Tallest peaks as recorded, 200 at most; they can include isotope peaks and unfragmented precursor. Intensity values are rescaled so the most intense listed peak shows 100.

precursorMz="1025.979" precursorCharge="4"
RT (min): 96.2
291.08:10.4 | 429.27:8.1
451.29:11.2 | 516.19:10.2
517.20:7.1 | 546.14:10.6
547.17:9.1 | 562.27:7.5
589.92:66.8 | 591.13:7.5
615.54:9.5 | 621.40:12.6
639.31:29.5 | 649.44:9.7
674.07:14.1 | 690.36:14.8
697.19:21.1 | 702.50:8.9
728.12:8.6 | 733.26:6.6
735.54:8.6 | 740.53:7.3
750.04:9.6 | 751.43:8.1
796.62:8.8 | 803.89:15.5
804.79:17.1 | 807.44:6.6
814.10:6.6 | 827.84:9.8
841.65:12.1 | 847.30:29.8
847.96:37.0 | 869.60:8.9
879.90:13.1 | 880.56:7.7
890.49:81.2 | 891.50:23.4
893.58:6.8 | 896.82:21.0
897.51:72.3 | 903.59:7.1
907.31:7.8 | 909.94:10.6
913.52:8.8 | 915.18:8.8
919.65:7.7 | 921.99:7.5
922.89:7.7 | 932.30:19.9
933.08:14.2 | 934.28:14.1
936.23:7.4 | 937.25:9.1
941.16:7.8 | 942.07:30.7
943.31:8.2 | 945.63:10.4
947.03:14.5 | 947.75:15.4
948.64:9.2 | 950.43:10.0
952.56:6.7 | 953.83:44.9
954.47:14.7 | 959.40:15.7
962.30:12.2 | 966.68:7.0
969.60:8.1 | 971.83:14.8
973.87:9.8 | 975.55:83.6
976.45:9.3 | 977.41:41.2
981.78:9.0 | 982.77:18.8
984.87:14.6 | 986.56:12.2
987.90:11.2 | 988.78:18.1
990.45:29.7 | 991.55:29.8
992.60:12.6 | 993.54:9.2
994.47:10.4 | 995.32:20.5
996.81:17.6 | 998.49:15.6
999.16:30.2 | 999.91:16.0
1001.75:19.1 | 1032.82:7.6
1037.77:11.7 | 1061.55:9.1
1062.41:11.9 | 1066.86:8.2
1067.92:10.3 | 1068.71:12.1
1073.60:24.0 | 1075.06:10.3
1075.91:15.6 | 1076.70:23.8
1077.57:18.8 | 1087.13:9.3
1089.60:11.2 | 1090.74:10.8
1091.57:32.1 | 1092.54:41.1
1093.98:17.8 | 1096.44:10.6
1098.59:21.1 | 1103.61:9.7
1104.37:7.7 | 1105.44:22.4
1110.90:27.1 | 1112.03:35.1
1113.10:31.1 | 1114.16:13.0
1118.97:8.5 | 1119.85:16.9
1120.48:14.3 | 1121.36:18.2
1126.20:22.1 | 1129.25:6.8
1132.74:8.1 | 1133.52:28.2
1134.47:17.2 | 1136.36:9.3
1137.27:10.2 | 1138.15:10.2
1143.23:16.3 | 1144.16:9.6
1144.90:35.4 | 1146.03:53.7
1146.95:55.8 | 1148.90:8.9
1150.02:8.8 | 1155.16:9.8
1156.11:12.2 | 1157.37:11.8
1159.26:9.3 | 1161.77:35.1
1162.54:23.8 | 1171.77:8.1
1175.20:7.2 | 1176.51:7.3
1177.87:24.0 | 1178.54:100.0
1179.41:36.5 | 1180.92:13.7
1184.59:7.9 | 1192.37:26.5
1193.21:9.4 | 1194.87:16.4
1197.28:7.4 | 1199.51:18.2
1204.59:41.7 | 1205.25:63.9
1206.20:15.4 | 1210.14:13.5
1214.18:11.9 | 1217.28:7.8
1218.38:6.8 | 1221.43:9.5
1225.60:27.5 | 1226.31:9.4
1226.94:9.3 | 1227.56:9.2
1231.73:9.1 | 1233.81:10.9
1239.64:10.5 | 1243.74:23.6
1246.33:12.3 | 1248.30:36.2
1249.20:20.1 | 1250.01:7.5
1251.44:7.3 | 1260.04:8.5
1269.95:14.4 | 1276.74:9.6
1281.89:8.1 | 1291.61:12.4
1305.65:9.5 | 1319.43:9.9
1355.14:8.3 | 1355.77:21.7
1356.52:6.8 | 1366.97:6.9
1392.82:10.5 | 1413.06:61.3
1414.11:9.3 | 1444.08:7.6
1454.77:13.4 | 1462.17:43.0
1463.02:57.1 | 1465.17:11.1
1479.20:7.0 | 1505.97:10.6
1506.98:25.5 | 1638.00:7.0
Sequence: YLPVGC(cam)VTFQNISSNVLEESAVSDDVVSPDEEGIC(cam)SGK, probability 0.90
PTMs: carbamidomethylation on C6 and carbamidomethylation on C35
Formula: C174H274N44O66S2
Cleavages seen: 16 of 37
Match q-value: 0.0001
Organism: Homo sapiens
Observed mass: 4099.887 Da
Fragment matches: 291.08 y3, 451.29 y4, 621.40 y6, 994.47 y9, 1091.57 y10, 1178.54 y11, 589.92 y11^2, 1161.77 y22^2, 1355.14 y26^2, 690.36 b6, 890.49 b8, 1392.82 b12, 1119.85 b20^2, 1155.16 b21^2, 1204.59 b22^2, 1248.30 b23^2, 1305.65 b24^2, 1413.06 b26^2, 1462.17 b27^2, 1505.97 b28^2, 733.26 y7-NH3, 1146.03 b21-H2O^2, 891.50 b8 M+1, 1179.41 y11 M+1

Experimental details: Sample species: Homo sapiens. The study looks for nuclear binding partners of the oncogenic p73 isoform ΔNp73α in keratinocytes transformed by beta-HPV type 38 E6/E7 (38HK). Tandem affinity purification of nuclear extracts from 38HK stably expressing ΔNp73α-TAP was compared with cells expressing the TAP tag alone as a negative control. Nuclear extracts of about 2x10^8 38HK cells; tandem affinity purification on IgG Sepharose, TEV cleavage, then calmodulin Sepharose elution; LC-MS/MS on an LTQ Orbitrap Elite, three injections per sample. The sample: strain: 38HK (HPV38 E6/E7-transformed keratinocytes); material: nuclear protein extract; extract: tandem affinity purification (IgG then calmodulin). Proteolysis was carried out with trypsin. For these measurements the instrument was LTQ Orbitrap Elite and fragmentation was done by CID. Fragment tolerance: 0.5 m/z.